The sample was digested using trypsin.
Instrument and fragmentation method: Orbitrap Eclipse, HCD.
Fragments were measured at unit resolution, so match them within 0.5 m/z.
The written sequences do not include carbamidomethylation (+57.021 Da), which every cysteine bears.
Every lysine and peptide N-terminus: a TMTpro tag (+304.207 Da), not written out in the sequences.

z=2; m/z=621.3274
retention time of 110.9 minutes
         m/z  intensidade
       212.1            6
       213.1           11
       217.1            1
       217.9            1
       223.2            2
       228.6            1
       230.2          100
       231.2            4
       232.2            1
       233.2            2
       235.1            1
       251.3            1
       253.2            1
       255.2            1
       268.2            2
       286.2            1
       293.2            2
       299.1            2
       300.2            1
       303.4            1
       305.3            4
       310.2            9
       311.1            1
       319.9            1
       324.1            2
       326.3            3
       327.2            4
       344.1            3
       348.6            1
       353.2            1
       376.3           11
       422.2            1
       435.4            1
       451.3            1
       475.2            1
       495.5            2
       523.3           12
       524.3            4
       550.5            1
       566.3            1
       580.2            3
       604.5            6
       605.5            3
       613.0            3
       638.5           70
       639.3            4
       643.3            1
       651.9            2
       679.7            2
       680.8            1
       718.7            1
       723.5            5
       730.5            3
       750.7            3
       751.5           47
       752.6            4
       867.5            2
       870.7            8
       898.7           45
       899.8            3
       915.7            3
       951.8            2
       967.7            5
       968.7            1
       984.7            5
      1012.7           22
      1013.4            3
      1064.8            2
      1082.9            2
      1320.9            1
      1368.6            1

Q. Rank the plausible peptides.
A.
  AFDLFNPN (prob. 0.99)

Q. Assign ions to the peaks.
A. y2 (230.2), y3 (344.1), y5 (604.5), b1 (376.3), b2 (523.3), b3 (638.5), b4 (751.5), b5 (898.7), b6 (1012.7), y2-NH3 (213.1), y3-H2O (326.3), y3-NH3 (327.2), a2 (495.5), a4 (723.5), a6 (984.7), b2 isotope (524.3), b3 isotope (639.3), b4 isotope (752.6), b5 isotope (899.8)